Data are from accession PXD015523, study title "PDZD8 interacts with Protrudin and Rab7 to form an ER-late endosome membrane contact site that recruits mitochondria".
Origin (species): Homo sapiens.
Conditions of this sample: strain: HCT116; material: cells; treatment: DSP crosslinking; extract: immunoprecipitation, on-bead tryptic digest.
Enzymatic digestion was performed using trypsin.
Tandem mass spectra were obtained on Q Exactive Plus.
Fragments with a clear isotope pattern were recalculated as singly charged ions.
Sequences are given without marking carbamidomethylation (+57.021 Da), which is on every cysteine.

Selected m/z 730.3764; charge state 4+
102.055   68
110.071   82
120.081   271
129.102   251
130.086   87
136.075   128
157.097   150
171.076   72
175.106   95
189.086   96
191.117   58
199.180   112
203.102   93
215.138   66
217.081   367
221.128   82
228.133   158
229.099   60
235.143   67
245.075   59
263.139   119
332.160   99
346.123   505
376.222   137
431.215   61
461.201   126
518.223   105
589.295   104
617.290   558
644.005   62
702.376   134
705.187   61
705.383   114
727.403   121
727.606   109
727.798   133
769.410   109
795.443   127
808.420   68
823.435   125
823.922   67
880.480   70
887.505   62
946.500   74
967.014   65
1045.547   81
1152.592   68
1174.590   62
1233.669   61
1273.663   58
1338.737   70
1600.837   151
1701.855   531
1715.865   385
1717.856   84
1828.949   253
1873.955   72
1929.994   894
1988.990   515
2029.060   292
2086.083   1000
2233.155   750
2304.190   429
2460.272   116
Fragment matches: Imm-E 102.055; Imm-H 110.071; Imm-F 120.081; int GV-CO 129.102; int GV 157.097; a2 189.086; int TI 215.138; b2 217.081; int GVA 228.133; int DE 245.075; b3 346.123; y17+++ 644.005; y7 795.443; y21++ 1152.592; y12 1338.737; y14 1600.837; y15 1715.865; y16 1828.949; y17 1929.994; y18 2029.060; y19 2086.083; y20 2233.155; y21 2304.190; y23 2460.272
Call: TDEIGVAFGVTIDFDTVNKTPHTATLR (confidence 0.99)
Mass error: -1.9 ppm
Explained intensity: 57%
Backbone bonds with an ion: 13 of 26
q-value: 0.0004
Protein match: Glycine--tRNA ligase (GARS1, P41250)
Position in protein: 661-687
Measured neutral mass: 2917.476 Da